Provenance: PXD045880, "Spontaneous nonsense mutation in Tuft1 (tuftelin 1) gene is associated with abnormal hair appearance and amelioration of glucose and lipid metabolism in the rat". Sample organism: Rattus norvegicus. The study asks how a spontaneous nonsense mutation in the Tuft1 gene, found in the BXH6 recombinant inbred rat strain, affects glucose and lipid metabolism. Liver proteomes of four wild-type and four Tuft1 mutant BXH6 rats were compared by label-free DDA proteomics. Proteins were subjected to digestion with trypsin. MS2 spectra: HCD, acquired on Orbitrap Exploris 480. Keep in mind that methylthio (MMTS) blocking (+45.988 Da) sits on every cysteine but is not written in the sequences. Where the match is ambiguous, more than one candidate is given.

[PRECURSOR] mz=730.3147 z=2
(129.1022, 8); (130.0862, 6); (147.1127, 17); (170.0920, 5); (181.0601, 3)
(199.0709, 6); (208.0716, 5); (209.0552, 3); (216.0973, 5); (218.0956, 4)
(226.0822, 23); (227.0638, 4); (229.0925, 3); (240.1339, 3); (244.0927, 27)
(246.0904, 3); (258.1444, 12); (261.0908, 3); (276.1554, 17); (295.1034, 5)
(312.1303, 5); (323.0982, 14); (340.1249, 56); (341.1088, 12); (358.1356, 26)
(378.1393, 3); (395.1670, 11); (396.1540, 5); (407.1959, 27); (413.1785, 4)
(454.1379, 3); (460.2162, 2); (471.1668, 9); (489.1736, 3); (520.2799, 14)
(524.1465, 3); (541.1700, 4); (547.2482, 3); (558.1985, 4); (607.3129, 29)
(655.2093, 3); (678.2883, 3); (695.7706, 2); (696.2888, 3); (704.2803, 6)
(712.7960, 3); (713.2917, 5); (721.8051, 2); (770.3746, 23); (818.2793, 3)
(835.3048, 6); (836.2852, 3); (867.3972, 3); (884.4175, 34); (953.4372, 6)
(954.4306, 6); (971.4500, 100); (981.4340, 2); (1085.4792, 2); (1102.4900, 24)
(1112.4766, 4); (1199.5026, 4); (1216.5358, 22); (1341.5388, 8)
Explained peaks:
- 147.11: y1
- 276.16: y2
- 407.20: y3
- 520.28: y4
- 607.31: y5
- 770.37: y6
- 884.42: y7
- 971.45: y8
- 1102.49: y9
- 1216.54: y10
- 244.09: b2
- 358.14: b3
- 489.17: b4
- 129.10: y1-H2O
- 130.09: y1-NH3
- 258.14: y2-H2O
- 867.40: y7-NH3
- 953.44: y8-H2O
- 954.43: y8-NH3
- 1199.50: y10-NH3
- 226.08: b2-H2O
- 227.06: b2-NH3
- 340.12: b3-H2O
- 341.11: b3-NH3
- 471.17: b4-H2O
- 558.20: b5-H2O
- 835.30: b7-H2O
- 836.29: b7-NH3
- 216.10: a2
- 721.81: precursor-NH3^2
- 218.10: internal NM-CO
- 229.09: internal NN
- 246.09: internal NM
- 261.09: internal ME
Assignment: ENNMSNYSLMEK (0.99)
Molecular formula: C59H94N16O23S2; Error: +2.0 ppm; Explained intensity: 81%; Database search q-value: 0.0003; Protein's organism: Rattus norvegicus